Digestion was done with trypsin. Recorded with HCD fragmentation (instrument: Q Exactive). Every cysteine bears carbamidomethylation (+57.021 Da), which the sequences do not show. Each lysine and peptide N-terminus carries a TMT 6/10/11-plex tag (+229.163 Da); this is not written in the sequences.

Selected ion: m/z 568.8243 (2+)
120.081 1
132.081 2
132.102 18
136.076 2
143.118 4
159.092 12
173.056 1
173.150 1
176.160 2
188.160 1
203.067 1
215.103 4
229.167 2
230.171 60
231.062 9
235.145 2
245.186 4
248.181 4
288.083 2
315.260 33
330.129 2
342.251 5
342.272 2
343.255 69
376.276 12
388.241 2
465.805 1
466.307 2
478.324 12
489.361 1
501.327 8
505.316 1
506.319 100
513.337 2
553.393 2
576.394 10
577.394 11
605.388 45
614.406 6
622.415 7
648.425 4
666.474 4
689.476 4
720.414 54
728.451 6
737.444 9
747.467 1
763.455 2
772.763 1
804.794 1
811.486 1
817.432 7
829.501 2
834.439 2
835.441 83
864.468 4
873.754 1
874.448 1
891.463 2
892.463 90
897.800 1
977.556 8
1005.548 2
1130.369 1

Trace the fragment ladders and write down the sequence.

Precursor: m/z 568.8243; charge: 2+; neutral mass: 1135.634 Da.

b ladder (N-terminus first), start = proton (1.007):
b1 343.255: +342.248 = L/I with the terminal +229.16
b2 506.319: +163.064 = Y
b3 605.388: +99.069 = V
b4 720.414: +115.026 = D
b5 835.441: +115.027 = D
b6 892.463: +57.022 = G
b7 1005.548: +113.085 = L/I
The last b ion falls 113.08 short of MH+ minus water, which corresponds to L/I

Spectrum assigned to IYVDDGLI (calc. 1135.633 Da). Caveat: nothing in these steps tells L from I.

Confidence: very high
Peak identities:
y1+: 132.102
immonium Y: 136.076
internal DG: 173.056
internal DD-CO: 203.067
internal VD: 215.103
whole tag: 230.171
internal DD: 231.062
y2+: 245.186
internal DDG: 288.083
a1+: 315.260
internal VDD: 330.129
b1+: 343.255
a2+: 478.324
b2+: 506.319
a3+: 577.394
b3+: 605.388
b4+: 720.414
b5-H2O+: 817.432
b5+: 835.441
a6+: 864.468
b6-H2O+: 874.448
b6+: 892.463
a7+: 977.556
b7+: 1005.548